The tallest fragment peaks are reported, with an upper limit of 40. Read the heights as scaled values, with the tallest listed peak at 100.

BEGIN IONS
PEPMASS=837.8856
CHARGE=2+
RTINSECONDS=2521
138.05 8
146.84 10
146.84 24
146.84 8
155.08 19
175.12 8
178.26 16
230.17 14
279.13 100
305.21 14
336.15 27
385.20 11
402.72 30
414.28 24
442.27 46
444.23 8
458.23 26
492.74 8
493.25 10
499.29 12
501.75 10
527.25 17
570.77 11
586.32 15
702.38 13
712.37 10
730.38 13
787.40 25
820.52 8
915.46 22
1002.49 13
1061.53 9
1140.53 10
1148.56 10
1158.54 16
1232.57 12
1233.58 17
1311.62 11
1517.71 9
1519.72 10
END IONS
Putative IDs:
1. (tmtpro)-HGSGSGQSSSYGPY (confidence 0.99)
Molecular formula: C65[13C]7H104N18[15N]2O26
Calculated monoisotopic mass: 1673.7606 Da
Precursor error: -2.4 ppm
Bond coverage: 9 of 13
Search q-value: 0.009
Organism: Homo sapiens
Neutral mass: 1673.757 Da
Peptide ends: one end was not made by the enzyme
Order taken from the database: G4-S5, S9-Y11, P13-Y14
Matched peaks: y2 (279.13), y3 (336.15), b1 (442.27), b2 (499.29), b3 (586.32), b5 (730.38), b6 (787.40), b7 (915.46), b7(2+) (458.23), b8 (1002.49), b8(2+) (501.75), b5-H2O (712.37), b8-H2O(2+) (492.74), b10-H2O (1158.54), a1 (414.28), a5 (702.38), internal-GP (155.08), cleaved tag (305.21)

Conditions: Derived from Homo sapiens. The study asks whether the natural product sanglifehrin A, which targets the collagen chaperone cyclophilin B, reduces collagen secretion by activated myofibroblasts. The secreted proteins of TGF-beta1-stimulated IMR-90 lung fibroblasts, with and without sanglifehrin A, were profiled by TMT-labelled quantitative proteomics. Each run holds a fraction of one multiplexed pool. Sample conditions: strain: IMR-90; material: lung fibroblast culture supernatant (secretome); method: TMT multiplexed, Orbitrap Fusion Lumos; extract: tryptic peptides. Peptides were produced with trypsin as the protease.